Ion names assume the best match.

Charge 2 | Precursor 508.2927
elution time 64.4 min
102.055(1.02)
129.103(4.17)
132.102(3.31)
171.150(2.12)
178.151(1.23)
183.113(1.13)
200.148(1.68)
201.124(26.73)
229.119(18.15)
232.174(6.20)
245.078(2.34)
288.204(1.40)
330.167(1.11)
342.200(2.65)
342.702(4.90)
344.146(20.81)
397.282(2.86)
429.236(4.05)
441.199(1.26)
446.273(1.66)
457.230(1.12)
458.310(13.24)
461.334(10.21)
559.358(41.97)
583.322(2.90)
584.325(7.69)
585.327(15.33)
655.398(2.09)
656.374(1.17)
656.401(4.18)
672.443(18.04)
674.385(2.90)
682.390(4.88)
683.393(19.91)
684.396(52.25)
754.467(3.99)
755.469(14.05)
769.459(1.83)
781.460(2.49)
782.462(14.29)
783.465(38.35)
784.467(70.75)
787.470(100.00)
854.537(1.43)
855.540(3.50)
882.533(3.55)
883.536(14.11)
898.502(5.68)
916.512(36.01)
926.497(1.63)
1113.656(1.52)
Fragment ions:
132.102 y1 +L
288.204 y2 +R
458.310 y4 +GL
559.358 y5 +T
672.443 y6 +I
787.470 y7 +D
916.512 y8 +E
229.119 b2 +VE
344.146 b3 +D
457.230 b4 +I
769.459 y7-18
898.502 y8-18
201.124 a2
429.236 a4
245.078 internal ED
330.167 internal DIT
102.055 E immonium
Match: VEDITGLRL
Certainty: 99%
Formula: C44H78N12O15
Error: -0.1 ppm
Matched intensity: 48%
Backbone bonds with an ion: 7 of 8
Protein: Desmoplakin (DSP, P15924)
Taxon: Homo sapiens

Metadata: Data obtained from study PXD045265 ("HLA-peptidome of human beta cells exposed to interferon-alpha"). Origin (species): Homo sapiens. The sample: strain: ECN90 beta-cell line; material: pancreatic beta cells; treatment: interferon-alpha; fraction: odd HPLC fractions pool. Protease: none. Mass spectrometer used: Q Exactive HF.